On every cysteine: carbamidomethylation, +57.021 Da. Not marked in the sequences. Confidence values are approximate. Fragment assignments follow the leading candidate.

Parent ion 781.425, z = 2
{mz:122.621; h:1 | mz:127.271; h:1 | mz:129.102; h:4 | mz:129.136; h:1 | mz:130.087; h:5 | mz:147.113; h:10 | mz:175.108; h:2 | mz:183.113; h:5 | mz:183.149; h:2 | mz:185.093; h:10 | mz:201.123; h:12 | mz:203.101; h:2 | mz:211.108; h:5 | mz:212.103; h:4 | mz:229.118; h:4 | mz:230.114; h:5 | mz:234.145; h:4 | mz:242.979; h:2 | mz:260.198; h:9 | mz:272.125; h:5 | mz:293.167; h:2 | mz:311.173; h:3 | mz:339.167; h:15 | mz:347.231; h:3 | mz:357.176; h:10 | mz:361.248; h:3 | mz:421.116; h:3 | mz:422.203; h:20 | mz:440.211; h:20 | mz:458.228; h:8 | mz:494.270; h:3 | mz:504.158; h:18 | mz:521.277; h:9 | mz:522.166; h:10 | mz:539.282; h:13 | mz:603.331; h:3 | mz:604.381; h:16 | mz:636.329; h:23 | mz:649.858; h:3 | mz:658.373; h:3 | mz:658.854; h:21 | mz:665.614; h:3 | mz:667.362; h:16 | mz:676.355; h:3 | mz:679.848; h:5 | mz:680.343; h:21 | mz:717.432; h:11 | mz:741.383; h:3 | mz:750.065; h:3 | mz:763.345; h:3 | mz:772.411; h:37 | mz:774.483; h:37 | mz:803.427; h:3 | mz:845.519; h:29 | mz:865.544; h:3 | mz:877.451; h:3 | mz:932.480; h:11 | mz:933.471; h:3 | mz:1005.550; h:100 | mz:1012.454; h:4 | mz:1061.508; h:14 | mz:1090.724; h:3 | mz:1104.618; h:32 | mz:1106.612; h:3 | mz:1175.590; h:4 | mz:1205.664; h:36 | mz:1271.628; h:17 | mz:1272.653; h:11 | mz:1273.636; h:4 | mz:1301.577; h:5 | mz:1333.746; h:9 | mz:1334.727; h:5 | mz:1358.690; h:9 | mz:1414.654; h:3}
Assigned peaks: 147.113 [y1 +K] | 234.145 [y2 +S] | 347.231 [y3 +I] | 604.381 [y5 +TR] | 774.483 [y7 +GL] | 845.519 [y8 +A] | 1005.550 [y9 +C] | 1104.618 [y10 +V] | 1205.664 [y11 +T] | 603.331 [y11^2] | 667.362 [y12^2 +Q] | 229.118 [b2 +EV] | 357.176 [b3 +Q] | 458.228 [b4 +T] | 129.102 [y1-H2O] | 130.087 [y1-NH3] | 494.270 [y9-H2O^2] | 658.854 [y12-NH3^2] | 211.108 [b2-H2O] | 339.167 [b3-H2O] | 440.211 [b4-H2O] | 539.282 [b5-H2O] | 201.123 [a2] | 772.411 [parent-H2O^2] | 212.103 [internal-QT-H2O] | 230.114 [internal-QT]
Likeliest peptide: EVQTVCAGLTRISK, probability 99%
PTMs: only the fixed ones
Elemental formula: C65H116N20O22S
Intensity explained: 60%
Cleavages seen: 10 of 13
Taxon: Homo sapiens
Observed mass: 1560.835 Da
Stretches of unproven order: E1-V2, G8-L9, T10-R11

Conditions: This sample is of Homo sapiens origin. Proteins were subjected to digestion with trypsin. Tandem mass spectra were obtained by HCD.